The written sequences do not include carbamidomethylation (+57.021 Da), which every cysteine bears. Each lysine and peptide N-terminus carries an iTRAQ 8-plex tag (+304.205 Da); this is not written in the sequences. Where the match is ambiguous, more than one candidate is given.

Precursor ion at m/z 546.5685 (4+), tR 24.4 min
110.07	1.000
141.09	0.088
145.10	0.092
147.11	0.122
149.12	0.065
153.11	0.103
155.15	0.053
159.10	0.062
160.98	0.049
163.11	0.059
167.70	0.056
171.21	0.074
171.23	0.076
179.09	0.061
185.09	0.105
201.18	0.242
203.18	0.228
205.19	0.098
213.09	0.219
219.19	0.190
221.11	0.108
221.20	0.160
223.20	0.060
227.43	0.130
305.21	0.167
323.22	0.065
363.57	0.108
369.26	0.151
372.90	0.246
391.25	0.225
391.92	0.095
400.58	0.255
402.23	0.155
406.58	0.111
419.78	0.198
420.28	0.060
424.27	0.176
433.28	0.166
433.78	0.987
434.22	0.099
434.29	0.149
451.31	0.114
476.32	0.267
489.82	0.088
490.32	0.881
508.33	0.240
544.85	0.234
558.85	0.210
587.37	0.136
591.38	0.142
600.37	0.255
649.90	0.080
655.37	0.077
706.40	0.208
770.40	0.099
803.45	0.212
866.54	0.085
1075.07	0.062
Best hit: KEIHTVPDM[Oxidation]GK
Confidence in the match: 99%
Molecular formula: C75[13C]21H163N24[15N]3O27S; Bond coverage: 10 of 10; Order not shown by the fragments: none
Annotation: 110.07 = immonium H, 185.09 = internal PD-CO, 213.09 = internal PD, 305.21 = tag ion, 369.26 = b1++, 372.90 = b4+++, 402.23 = y5-CH4SO++, 406.58 = b5+++, 433.78 = b2++, 434.22 = y5++, 434.29 = y1-NH3+, 451.31 = y1+, 490.32 = b3++, 508.33 = y2+, 558.85 = b4++, 600.37 = b5-H2O++, 649.90 = b6-H2O++, 655.37 = y3+, 706.40 = y4-CH4SO+, 770.40 = y4+, 803.45 = y5-CH4SO+, 866.54 = b2+

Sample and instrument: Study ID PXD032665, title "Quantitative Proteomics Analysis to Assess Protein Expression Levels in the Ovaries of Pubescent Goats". The sample is from Capra hircus. The enzyme used for digestion was trypsin. The spectra were recorded on Q Exactive HF.